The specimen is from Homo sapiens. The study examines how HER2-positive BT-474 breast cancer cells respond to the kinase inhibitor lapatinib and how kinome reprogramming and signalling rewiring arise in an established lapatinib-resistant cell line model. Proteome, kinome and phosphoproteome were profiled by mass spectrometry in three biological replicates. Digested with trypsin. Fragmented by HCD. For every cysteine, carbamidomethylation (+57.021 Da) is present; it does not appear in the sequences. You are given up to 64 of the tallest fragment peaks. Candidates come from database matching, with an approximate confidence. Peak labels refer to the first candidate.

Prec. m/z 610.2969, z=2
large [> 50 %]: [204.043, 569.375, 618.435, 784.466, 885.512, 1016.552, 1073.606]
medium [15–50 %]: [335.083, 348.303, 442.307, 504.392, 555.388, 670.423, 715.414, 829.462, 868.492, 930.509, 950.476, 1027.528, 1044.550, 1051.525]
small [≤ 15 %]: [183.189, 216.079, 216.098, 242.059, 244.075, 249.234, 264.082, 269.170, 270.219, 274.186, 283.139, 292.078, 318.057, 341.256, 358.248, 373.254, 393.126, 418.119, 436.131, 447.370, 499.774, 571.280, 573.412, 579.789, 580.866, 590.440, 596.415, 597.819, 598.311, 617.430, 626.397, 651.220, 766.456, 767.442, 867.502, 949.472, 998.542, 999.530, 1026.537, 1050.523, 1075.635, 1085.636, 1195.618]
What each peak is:
  274.186 y2+
  373.254 y3+
  569.375 y5+
  670.423 y6+
  784.466 y7+
  885.512 y8+
  1016.552 y9+
  204.043 b1+
  335.083 b2+
  436.131 b3+
  651.220 b5+
  766.456 y7-H2O+
  767.442 y7-NH3+
  867.502 y8-H2O+
  868.492 y8-NH3+
  998.542 y9-H2O+
  999.530 y9-NH3+
  499.774 y9-H2O++
  418.119 b3-H2O+
  216.098 int(TN)
Sequence: (carb)-CMTNTPVVVR
Assignment confidence: near certain
PTMs: carbamylation on the N-terminus | Molecular formula: C49H86N16O16S2 | Monoisotopic mass: 1218.5849 Da | Precursor error: -4.6 ppm | Intensity explained: 49% | Backbone bonds with an ion: 7 of 9 | Protein: Pyrroline-5-carboxylate reductase 1, mitochondrial (PYCR1, P32322) | Location: 120-129 | Taxon: Homo sapiens | Order not fixed by the main ion series: P6-V7, V9-R10